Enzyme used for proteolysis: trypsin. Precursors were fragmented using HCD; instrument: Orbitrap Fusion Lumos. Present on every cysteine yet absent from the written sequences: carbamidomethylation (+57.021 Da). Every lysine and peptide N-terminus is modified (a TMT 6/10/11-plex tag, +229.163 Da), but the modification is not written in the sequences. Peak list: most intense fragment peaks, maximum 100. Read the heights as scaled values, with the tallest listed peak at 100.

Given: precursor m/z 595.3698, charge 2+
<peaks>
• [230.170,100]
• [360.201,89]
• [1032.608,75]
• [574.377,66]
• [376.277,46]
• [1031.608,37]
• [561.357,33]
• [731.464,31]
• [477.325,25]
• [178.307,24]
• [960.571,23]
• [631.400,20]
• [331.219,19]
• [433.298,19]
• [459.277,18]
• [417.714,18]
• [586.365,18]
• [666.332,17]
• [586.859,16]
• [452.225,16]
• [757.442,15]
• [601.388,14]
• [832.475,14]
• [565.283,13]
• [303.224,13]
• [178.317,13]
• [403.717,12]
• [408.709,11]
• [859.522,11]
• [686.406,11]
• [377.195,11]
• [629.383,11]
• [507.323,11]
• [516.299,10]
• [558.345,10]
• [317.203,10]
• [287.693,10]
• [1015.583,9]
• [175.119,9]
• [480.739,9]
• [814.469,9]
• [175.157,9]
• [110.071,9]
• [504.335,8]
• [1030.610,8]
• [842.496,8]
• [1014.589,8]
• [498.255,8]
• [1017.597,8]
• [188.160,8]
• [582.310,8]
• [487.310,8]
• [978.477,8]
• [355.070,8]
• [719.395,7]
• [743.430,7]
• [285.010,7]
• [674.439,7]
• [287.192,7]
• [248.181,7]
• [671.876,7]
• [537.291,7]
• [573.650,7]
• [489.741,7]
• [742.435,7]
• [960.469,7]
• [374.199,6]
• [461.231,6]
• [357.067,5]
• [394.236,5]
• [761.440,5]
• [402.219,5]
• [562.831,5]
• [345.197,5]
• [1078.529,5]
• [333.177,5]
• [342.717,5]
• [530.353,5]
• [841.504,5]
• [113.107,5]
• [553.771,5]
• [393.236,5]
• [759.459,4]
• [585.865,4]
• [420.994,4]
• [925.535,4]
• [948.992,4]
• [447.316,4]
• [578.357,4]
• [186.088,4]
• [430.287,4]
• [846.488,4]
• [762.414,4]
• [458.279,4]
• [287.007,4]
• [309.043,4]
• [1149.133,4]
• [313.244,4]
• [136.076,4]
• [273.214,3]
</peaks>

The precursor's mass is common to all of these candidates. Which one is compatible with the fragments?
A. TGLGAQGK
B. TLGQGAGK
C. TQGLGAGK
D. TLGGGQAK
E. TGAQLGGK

Result: C, TQGLGAGK. The b and y ion matches total 9 for A, 10 for B, 14 for C, 7 for D and 8 for E.

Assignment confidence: 99%
Ions assigned:
376.277,y1
433.298,y2
504.335,y3
561.357,y4
674.439,y5
731.464,y6
859.522,y7
331.219,b1
459.277,b2
516.299,b3
629.383,b4
686.406,b5
757.442,b6
814.469,b7
487.310,y3-NH3
842.496,y7-NH3
303.224,a1
601.388,a4
586.365,precursor-H2O^2
586.859,precursor-NH3^2
186.088,internal GAG
230.170,intact tag